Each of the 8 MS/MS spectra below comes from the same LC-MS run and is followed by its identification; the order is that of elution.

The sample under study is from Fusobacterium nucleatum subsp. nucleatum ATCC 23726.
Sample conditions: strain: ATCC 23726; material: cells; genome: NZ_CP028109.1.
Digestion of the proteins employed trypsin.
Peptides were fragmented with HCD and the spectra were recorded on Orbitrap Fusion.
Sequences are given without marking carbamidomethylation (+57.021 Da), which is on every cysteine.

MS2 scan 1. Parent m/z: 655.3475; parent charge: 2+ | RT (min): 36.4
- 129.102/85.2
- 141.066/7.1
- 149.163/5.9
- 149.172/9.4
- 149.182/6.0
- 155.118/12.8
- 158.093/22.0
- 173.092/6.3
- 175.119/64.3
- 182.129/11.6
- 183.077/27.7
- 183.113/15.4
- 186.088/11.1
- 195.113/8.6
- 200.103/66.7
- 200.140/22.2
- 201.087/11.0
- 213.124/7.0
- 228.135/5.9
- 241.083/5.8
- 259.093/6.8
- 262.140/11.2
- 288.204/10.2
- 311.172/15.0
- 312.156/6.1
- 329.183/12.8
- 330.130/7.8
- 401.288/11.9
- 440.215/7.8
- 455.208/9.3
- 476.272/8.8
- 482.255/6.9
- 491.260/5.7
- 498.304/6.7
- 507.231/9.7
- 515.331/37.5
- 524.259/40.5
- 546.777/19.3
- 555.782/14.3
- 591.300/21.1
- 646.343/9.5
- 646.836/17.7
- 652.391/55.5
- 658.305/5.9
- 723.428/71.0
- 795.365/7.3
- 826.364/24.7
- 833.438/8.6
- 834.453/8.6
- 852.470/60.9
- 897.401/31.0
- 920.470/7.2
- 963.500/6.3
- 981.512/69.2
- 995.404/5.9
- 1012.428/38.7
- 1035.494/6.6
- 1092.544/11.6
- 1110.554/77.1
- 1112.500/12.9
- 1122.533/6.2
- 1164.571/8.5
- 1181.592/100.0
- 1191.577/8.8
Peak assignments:
* 175.119 = y1 +R
* 288.204 = y2 +I
* 401.288 = y3 +L
* 515.331 = y4 +N
* 652.391 = y5 +H
* 723.428 = y6 +A
* 852.470 = y7 +E
* 981.512 = y8 +E
* 491.260 = y8^2
* 1110.554 = y9 +E
* 555.782 = y9^2
* 1181.592 = y10 +A
* 591.300 = y10^2
* 200.140 = b2 +KA
* 329.183 = b3 +E
* 658.305 = b6 +EEA
* 795.365 = b7 +H
* 455.208 = b8^2 +N
* 158.093 = y1-NH3
* 498.304 = y4-NH3
* 834.453 = y7-H2O
* 963.500 = y8-H2O
* 482.255 = y8-H2O^2
* 1092.544 = y9-H2O
* 546.777 = y9-H2O^2
* 1164.571 = y10-NH3
* 182.129 = b2-H2O
* 183.113 = b2-NH3
* 311.172 = b3-H2O
* 312.156 = b3-NH3
* 440.215 = b4-H2O
* 646.343 = p-H2O^2
* 646.836 = p-NH3^2
* 173.092 = int. AE-CO
* 183.077 = int. AE-H2O
* 201.087 = int. AE
* 228.135 = int. NL
* 241.083 = int. EE-H2O
* 259.093 = int. EE
* 330.130 = int. AEE
Possible sequences:
1. KAEEEAHNLIR (confidence 0.99)
Calculated monoisotopic mass: 1308.6786 Da
Error: +1.4 ppm
Probably co-isolated: AQVDAGNMPHDR, 2+, precursor 655.80. Ions: b2 200.103, y4 524.259, y7 826.364, y8 897.401, y9 1012.428

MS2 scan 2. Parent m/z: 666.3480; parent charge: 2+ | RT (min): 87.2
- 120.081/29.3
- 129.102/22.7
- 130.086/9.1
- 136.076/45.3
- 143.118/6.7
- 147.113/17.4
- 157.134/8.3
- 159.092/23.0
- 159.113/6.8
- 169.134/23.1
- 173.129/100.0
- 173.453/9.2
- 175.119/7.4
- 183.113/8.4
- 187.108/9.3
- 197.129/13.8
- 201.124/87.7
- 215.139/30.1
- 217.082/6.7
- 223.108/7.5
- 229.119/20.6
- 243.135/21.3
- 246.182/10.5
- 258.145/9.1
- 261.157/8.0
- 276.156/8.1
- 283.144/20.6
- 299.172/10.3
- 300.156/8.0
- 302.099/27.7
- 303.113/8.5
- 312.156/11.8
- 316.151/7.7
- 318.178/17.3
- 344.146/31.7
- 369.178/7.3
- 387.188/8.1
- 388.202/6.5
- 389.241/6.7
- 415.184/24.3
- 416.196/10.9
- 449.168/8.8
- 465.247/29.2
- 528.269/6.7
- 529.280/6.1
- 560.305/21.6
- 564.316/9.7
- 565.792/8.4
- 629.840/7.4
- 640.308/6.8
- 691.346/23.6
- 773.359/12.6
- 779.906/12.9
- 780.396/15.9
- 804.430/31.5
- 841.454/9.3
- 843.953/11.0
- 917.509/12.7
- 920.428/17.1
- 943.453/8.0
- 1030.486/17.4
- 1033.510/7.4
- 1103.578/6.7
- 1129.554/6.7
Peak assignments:
* 147.113 = y1 +K
* 276.156 = y2 +E
* 389.241 = y3 +I
* 560.305 = y5 +GN
* 691.346 = y6 +M
* 804.430 = y7 +L
* 917.509 = y8 +I
* 1103.578 = y10 +DA
* 229.119 = b2 +ID
* 344.146 = b3 +D
* 415.184 = b4 +A
* 528.269 = b5 +I
* 943.453 = b9
* 129.102 = y1-H2O
* 130.086 = y1-NH3
* 258.145 = y2-H2O
* 201.124 = a2
* 316.151 = a3
* 387.188 = a4
* 300.156 = int. DAI
* 302.099 = int. DDA
* 303.113 = int. MGN
* 416.196 = int. LMGN
Possible sequences:
1. IDDAILMGNIEK (confidence 0.99)
Calculated monoisotopic mass: 1330.6803 Da
Error: +0.9 ppm

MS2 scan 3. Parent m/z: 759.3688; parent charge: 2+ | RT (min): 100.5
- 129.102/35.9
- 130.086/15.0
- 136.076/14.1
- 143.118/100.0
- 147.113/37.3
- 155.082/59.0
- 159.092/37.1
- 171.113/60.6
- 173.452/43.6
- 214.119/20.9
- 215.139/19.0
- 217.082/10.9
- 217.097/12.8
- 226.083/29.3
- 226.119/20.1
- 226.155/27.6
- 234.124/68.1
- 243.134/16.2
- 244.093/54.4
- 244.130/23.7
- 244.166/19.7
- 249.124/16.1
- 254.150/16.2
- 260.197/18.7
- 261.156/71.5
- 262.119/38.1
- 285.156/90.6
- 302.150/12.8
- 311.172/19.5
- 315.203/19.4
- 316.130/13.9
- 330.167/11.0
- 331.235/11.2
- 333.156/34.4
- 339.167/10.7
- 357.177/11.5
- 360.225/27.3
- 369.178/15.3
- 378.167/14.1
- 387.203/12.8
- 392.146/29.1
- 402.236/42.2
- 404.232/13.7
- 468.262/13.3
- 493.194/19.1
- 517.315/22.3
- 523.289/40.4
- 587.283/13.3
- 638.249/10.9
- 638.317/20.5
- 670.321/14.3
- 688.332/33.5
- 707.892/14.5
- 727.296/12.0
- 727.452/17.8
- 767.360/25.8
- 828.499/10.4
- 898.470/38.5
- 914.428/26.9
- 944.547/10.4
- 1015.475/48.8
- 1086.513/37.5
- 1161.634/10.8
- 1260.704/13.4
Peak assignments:
* 147.113 = y1 +K
* 261.156 = y2 +N
* 360.225 = y3 +V
* 523.289 = y4 +Y
* 638.317 = y5 +D
* 767.360 = y6 +E
* 914.428 = y7 +F
* 1015.475 = y8 +T
* 1086.513 = y9 +A
* 171.113 = b2 +AV
* 285.156 = b3 +N
* 129.102 = y1-H2O
* 130.086 = y1-NH3
* 244.130 = y2-NH3
* 587.283 = b6-NH3
* 143.118 = a2
* 333.156 = int. NFA
* 378.167 = int. TFE
* 392.146 = int. FED
* 493.194 = int. TFED
* 136.076 = imm. Y
Possible sequences:
1. AVNFATFEDYVNK (confidence 0.99)
Calculated monoisotopic mass: 1516.7198 Da
Error: +2.1 ppm

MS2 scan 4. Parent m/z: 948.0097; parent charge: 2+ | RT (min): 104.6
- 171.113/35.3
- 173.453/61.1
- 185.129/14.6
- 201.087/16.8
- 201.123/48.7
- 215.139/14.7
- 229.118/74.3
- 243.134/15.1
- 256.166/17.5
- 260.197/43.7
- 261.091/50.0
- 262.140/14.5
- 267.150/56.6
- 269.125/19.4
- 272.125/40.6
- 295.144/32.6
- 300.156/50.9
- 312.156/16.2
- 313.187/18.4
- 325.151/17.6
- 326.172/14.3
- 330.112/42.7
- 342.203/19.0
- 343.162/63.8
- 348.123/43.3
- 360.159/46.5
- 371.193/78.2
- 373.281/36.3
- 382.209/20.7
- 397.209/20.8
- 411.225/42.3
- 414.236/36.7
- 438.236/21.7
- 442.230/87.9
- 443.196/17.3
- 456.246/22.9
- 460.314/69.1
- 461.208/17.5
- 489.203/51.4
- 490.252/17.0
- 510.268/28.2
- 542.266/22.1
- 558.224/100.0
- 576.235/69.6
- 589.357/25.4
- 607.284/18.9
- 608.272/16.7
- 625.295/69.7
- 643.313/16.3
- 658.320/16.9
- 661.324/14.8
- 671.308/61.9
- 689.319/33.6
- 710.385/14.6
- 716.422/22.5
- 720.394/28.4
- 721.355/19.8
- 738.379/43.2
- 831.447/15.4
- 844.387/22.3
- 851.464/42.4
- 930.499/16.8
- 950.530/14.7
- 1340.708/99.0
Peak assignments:
* 262.140 = y2 +DK
* 490.252 = y4 +VE
* 716.422 = y6 +II
* 831.447 = y7 +D
* 1340.708 = y12
* 171.113 = b2 +AV
* 300.156 = b3 +E
* 371.193 = b4 +A
* 442.230 = b5 +A
* 414.236 = a5
Possible sequences:
1. AVEAAIPGNLQDIIVEDK (confidence 0.99)
Calculated monoisotopic mass: 1894.0048 Da
Error: +0.0 ppm

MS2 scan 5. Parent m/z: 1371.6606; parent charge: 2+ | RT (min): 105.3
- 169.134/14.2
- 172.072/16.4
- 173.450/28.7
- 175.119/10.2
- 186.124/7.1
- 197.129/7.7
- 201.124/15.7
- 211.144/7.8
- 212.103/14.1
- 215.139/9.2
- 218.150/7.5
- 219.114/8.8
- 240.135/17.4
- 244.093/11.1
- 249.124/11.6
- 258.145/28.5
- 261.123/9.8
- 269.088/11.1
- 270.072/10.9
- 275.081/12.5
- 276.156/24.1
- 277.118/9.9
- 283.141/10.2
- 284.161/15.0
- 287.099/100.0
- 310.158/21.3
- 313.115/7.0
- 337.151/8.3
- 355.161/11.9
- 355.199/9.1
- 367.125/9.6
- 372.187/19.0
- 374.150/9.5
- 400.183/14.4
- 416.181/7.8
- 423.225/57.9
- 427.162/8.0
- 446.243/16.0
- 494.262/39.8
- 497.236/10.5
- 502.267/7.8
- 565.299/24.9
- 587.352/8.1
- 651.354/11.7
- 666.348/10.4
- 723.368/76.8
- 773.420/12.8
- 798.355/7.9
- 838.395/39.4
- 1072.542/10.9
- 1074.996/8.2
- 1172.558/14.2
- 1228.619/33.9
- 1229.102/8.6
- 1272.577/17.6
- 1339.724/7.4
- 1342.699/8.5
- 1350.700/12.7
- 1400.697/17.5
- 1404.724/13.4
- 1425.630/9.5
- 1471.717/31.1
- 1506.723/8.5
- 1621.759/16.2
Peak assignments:
* 276.156 = y2 +EK
* 423.225 = y3 +F
* 494.262 = y4 +A
* 565.299 = y5 +A
* 666.348 = y6 +T
* 723.368 = y7 +G
* 1228.619 = y23^2
* 172.072 = b2 +GN
* 287.099 = b3 +D
* 400.183 = b4 +L
* 497.236 = b5 +P
* 1471.717 = b14
* 258.145 = y2-H2O
* 269.088 = b3-H2O
* 270.072 = b3-NH3
* 372.187 = a4
* 169.134 = int. PV-CO
* 197.129 = int. PV
* 211.144 = int. LP
* 219.114 = int. AF
* 244.093 = int. EN
* 249.124 = int. TF
* 277.118 = int. FE
* 284.161 = int. PVS
* 355.199 = int. PVSA
* 502.267 = int. PVSAF
Possible sequences:
1. GNDLPVSAFLGREDGTFENGTAAFEK (confidence 0.90)
Calculated monoisotopic mass: 2741.2933 Da
Error: +4.9 ppm

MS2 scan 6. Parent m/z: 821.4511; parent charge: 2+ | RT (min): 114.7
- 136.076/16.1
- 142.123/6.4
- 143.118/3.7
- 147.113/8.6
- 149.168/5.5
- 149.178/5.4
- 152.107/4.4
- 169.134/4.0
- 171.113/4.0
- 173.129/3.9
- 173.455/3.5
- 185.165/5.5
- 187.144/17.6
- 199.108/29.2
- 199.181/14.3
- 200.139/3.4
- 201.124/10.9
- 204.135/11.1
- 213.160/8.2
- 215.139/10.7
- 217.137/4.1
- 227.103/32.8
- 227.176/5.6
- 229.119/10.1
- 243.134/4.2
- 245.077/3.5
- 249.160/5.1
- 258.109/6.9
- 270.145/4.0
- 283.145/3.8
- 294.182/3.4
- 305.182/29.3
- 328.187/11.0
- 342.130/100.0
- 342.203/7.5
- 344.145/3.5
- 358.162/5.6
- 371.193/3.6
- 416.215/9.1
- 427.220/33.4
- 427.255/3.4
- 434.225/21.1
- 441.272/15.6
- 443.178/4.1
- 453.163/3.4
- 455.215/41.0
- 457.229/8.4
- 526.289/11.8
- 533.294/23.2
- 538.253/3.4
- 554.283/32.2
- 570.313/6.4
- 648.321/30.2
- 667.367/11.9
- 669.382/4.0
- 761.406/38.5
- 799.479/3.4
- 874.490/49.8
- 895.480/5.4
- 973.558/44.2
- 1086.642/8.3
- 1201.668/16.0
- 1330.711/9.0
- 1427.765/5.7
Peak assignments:
* 147.113 = y1 +K
* 204.135 = y2 +G
* 305.182 = y3 +T
* 434.225 = y4 +E
* 533.294 = y5 +V
* 648.321 = y6 +D
* 761.406 = y7 +I
* 874.490 = y8 +I
* 973.558 = y9 +V
* 1086.642 = y10 +I
* 1201.668 = y11 +D
* 1330.711 = y12 +E
* 1427.765 = y13 +P
* 215.139 = b2 +LT
* 416.215 = y4-H2O
* 294.182 = b3-H2O
* 538.253 = b5-H2O
* 187.144 = a2
* 328.187 = int. DIV
* 342.130 = int. PED
* 342.203 = int. IID
* 344.145 = int. DVE
* 358.162 = int. EDI
* 441.272 = int. DIVI
* 443.178 = int. TPED
* 455.215 = int. PEDI
* 457.229 = int. EDIV
* 554.283 = int. PEDIV
* 667.367 = int. PEDIVI
Possible sequences:
1. LTPEDIVIIDVETGK (confidence 0.99)
Calculated monoisotopic mass: 1640.8873 Da
Error: +0.2 ppm

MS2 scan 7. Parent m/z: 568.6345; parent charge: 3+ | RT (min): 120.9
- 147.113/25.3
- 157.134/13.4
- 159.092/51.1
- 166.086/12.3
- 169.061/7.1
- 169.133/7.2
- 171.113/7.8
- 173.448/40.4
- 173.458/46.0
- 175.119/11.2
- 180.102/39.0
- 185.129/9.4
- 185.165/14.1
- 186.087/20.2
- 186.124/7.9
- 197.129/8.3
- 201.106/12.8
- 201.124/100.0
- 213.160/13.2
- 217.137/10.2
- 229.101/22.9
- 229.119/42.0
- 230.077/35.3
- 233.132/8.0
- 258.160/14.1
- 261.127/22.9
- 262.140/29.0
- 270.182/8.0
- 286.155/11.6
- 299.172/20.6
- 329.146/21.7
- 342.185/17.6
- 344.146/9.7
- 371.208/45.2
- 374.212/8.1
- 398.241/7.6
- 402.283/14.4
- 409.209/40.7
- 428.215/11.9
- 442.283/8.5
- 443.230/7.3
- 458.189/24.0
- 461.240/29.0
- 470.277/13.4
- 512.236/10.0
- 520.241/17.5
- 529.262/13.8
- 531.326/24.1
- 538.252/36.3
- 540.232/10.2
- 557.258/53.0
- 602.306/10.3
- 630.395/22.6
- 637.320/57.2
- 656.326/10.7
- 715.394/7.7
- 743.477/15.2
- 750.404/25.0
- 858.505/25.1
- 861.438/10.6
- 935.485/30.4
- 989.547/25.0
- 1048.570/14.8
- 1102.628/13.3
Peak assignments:
* 147.113 = y1 +K
* 262.140 = y2 +D
* 409.209 = y3 +F
* 538.252 = y4 +E
* 637.320 = y5 +V
* 750.404 = y6 +I
* 935.485 = y8 +GQ
* 1048.570 = y9 +I
* 229.119 = b2 +DL
* 344.146 = b3 +D
* 458.189 = b4 +N
* 557.258 = b5 +V
* 656.326 = b6 +V
* 520.241 = y4-H2O
* 861.438 = y7-NH3
* 540.232 = b5-NH3
* 201.124 = a2
* 529.262 = a5
* 270.182 = int. VIG
* 299.172 = int. IGQ
* 329.146 = int. DNV
* 398.241 = int. VIGQ
* 428.215 = int. DNVV
Possible sequences:
1. DLDNVVIGQIVEFDK (confidence 0.99)
Calculated monoisotopic mass: 1702.8778 Da
Error: +2.3 ppm

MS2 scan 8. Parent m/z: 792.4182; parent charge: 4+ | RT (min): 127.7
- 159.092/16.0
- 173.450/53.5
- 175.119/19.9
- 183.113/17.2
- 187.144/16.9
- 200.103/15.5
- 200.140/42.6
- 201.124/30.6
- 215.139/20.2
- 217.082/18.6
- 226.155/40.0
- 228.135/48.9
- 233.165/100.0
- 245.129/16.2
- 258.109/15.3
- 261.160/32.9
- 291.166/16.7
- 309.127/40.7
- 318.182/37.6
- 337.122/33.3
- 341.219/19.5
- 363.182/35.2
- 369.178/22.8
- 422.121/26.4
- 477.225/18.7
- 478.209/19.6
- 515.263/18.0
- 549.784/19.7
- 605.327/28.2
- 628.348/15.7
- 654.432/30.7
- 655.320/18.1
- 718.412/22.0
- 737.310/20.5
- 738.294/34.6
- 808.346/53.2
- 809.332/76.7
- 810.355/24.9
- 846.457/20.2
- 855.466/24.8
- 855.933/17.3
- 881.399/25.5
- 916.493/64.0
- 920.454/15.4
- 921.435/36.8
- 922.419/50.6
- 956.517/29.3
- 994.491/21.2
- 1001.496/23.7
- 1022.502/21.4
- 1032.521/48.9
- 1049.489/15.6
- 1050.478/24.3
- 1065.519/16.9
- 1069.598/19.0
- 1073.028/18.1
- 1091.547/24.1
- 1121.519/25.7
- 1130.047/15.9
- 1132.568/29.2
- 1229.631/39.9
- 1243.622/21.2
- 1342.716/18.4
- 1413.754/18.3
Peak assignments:
* 291.166 = y3 +GSK
* 605.327 = y6 +NSL
* 718.412 = y7 +I
* 855.466 = y8 +H
* 956.517 = y9 +T
* 1069.598 = y10 +I
* 1229.631 = y11 +C
* 1342.716 = y12 +I
* 1413.754 = y13 +A
* 1091.547 = y21^2
* 261.160 = b2 +FL
* 318.182 = b3 +G
* 233.165 = a2
* 258.109 = int. DAA
Possible sequences:
1. FLGLSEIPKPDDAADALAICITHINSLGSK (confidence 0.90)
Calculated monoisotopic mass: 3165.6380 Da
Error: +1.8 ppm
Probably co-isolated: GTPFAAQIAAEQAAQIAMENGMR, 3+, precursor 792.72. Ions: y1 175.119, y3 363.182, y4 477.225, y6 737.310, y7 808.346, y8 921.435, y9 1049.489